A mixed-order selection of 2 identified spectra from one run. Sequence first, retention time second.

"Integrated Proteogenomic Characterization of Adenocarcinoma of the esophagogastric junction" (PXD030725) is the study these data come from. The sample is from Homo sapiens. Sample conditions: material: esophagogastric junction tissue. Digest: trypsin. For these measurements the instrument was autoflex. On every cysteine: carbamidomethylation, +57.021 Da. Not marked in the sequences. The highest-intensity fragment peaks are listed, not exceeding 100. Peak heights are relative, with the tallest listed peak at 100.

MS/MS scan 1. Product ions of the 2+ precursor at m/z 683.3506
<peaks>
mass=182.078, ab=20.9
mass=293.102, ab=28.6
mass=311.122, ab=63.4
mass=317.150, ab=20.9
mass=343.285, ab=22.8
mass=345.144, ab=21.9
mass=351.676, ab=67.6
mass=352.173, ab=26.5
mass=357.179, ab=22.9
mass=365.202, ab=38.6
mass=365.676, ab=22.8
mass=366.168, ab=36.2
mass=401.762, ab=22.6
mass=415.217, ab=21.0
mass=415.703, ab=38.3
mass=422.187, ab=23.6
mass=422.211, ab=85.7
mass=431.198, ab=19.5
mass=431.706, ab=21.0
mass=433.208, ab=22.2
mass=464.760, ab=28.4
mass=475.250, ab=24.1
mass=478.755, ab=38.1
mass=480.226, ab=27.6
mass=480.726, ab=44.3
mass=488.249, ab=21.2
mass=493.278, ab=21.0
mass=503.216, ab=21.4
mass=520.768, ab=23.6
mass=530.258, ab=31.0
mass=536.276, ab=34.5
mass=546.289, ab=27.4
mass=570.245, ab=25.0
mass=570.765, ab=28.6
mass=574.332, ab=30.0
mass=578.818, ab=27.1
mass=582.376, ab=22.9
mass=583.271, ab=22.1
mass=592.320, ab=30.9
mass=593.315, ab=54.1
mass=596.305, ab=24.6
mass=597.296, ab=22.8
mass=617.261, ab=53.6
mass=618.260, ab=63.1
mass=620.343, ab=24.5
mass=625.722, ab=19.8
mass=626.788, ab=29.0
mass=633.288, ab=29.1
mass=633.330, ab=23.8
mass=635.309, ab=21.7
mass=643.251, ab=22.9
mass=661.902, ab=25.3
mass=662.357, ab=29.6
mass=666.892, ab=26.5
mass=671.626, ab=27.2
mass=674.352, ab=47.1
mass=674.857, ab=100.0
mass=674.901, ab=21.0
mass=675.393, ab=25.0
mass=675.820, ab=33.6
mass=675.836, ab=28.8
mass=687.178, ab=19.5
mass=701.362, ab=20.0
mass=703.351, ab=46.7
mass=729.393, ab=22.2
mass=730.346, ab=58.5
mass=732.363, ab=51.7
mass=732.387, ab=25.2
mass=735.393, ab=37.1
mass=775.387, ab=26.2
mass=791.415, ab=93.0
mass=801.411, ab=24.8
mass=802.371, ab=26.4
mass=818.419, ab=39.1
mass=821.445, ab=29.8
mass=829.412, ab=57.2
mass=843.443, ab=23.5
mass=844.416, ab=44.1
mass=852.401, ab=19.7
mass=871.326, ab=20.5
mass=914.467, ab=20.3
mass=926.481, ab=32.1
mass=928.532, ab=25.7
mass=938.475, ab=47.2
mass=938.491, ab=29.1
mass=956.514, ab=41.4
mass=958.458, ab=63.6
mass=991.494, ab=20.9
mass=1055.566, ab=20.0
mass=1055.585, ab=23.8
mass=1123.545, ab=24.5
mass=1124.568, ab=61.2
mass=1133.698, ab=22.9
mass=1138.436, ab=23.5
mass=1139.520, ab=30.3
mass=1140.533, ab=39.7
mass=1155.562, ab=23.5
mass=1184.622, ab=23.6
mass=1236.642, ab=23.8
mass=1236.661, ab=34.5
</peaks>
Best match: LLPHMHNIVEY (prob. 0.98)
Explained peaks: 182.078 y1, 311.122 y2, 365.202 b6++, 422.211 b7++, 478.755 b8++, 592.320 b5, 674.352 precursor-H2O++, 729.393 b6, 843.443 b7, 938.491 b8-H2O, 956.514 b8, 1055.585 b9, 1139.520 y9, 1140.533 y9 isotope, 1184.622 b10
Eluted at 43.1 min

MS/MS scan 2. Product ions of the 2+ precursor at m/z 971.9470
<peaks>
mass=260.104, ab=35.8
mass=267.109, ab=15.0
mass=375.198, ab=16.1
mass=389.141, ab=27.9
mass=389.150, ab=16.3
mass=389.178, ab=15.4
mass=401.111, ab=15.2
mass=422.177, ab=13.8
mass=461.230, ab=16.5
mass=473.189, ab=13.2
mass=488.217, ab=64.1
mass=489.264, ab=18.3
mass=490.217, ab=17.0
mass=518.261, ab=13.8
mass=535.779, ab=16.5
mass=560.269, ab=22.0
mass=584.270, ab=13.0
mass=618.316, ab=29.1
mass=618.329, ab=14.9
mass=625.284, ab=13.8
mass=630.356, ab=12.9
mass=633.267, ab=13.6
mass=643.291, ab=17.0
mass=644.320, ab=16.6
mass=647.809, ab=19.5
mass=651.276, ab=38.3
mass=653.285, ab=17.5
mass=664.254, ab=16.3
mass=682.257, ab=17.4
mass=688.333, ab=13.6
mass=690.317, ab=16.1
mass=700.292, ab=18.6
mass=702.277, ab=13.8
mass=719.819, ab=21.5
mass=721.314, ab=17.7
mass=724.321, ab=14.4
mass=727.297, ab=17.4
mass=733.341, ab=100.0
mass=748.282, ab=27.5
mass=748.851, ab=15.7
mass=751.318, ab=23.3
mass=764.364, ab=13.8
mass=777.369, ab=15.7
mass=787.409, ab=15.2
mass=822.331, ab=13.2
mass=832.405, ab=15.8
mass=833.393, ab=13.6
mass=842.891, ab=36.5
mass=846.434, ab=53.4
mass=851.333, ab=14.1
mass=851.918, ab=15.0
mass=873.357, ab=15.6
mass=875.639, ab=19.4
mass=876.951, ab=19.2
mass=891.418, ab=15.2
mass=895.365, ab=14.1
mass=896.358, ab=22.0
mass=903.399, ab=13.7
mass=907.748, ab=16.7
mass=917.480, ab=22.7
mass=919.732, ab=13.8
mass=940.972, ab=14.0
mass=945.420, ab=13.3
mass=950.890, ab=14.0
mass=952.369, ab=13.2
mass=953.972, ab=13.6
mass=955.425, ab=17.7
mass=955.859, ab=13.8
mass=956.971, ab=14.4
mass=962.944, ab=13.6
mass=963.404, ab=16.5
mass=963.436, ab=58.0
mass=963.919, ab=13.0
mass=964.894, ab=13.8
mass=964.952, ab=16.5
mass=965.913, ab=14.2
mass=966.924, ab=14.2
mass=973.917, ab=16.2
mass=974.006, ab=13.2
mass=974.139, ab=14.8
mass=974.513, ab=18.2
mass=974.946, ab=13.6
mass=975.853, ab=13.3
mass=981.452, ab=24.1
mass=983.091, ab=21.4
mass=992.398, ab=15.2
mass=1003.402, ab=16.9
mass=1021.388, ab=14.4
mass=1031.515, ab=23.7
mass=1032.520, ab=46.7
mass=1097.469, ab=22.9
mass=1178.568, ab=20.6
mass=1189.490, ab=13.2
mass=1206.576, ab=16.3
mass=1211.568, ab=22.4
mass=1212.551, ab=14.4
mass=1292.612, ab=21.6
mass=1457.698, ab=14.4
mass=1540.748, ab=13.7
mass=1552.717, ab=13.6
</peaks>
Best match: MQEVYNFNAIN[Deamidated]NSEIR (prob. 0.95)
Explained peaks: 260.104 b2, 389.150 b3, 488.217 b4, 618.316 y5, 633.267 b5-H2O, 651.276 b5, 719.819 y12-NH3++, 733.341 y6, 748.282 b6-NH3, 833.393 y14-H2O++, 846.434 y7, 895.365 b7-NH3, 917.480 y8, 962.944 precursor-H2O++, 963.436 precursor-NH3++, 1031.515 y9, 1097.469 b9, 1178.568 y10, 1292.612 y11
Eluted at 53.5 min